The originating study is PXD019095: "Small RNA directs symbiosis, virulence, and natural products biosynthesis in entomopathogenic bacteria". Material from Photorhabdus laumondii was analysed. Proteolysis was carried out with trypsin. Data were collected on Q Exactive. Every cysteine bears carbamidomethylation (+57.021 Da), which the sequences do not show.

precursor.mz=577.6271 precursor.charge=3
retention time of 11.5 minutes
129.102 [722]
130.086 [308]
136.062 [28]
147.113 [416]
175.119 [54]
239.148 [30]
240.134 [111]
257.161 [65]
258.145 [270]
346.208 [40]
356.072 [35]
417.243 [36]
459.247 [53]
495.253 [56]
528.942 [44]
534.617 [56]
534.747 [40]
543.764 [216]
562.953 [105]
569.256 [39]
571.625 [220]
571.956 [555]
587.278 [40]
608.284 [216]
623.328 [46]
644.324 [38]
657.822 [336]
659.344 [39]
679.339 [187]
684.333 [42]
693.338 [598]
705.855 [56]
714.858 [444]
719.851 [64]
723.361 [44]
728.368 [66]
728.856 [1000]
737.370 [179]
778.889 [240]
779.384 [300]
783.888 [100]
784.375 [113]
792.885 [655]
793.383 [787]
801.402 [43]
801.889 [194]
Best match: EREATVERDEVAAQK
Chance of being right: 99%
Monoisotopic mass: 1729.8595 Da; Error: -0.0 ppm; Intensity explained: 79%; Bond coverage: 10 of 14; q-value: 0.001; From protein: Chromosome partition protein MukB (mukB, Q7N6B7); Species: Photorhabdus laumondii; Precursor neutral mass: 1729.859 Da; Order not shown by the fragments: E3-A4, V6-D9
Assignments: 728.856 = b13++; 793.383 = b14++ M+1; 129.102 = y1-H2O; 792.885 = b14++; 693.338 = b12++; 571.956 = precursor-NH3+++; 714.858 = y13-NH3++; 147.113 = y1; 657.822 = b11++; 130.086 = y1-NH3; 258.145 = y2-NH3; 571.625 = precursor-H2O+++; 608.284 = b10++; 543.764 = b9++; 784.375 = b14-NH3++; 783.888 = b14-H2O++; 257.161 = y2-H2O; 719.851 = b13-H2O++; 534.617 = y14+++; 623.328 = y11++; 723.361 = y13++; 684.333 = b12-H2O++; 346.208 = y3; 587.278 = b5; 417.243 = y4